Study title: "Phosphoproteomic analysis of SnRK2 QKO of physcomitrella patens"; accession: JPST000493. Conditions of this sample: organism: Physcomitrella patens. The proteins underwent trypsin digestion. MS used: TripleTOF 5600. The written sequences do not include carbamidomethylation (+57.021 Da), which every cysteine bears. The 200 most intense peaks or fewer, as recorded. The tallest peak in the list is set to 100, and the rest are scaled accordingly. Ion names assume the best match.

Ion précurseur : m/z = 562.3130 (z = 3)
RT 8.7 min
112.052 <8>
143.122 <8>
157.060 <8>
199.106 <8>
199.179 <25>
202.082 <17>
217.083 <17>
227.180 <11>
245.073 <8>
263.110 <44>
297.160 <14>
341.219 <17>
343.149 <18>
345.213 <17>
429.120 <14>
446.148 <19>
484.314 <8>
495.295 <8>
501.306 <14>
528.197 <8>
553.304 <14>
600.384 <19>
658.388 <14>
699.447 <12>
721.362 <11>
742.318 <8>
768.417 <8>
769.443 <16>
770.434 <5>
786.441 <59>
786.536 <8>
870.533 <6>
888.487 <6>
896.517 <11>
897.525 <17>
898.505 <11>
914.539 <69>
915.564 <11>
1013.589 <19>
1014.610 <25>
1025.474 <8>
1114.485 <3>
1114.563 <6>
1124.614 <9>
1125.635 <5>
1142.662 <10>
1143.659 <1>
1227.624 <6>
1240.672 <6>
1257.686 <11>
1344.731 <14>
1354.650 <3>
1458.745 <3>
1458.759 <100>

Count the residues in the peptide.
15 residues.

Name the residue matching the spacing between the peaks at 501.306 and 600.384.
It works out to 99.078, which fits valine (V) (residue mass 99.068).

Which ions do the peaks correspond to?
199.179 a(2), 202.082 int NS, 227.180 b(2), 341.219 b(3), 345.213 y(3), 501.306 y(4), 600.384 y(5), 699.447 y(6), 721.362 y(13)-NH3²⁺, 769.443 y(7)-NH3, 786.441 y(14)²⁺, 896.517 y(8)-H2O, 897.525 y(8)-NH3, 914.539 y(8), 1125.635 y(10)-NH3, 1142.662 y(10), 1143.659 y(10) isotope, 1240.672 y(11)-NH3, 1257.686 y(11), 1344.731 y(12), 1458.759 y(13)

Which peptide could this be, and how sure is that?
{"IINSDEVQSVVRPTK": 0.99}

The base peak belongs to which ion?
The ion y(13) accounts for m/z 1458.759: the last 13 residues (NSDEVQSVVRPTK), charge 1+.

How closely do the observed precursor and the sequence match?
The error is +1.0 ppm relative to the theoretical m/z of 562.3125.

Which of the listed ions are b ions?
b2 and b3.

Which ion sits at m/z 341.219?
The annotation at m/z 341.219 is b(3), which stands for the first 3 residues (IIN), charge 1+.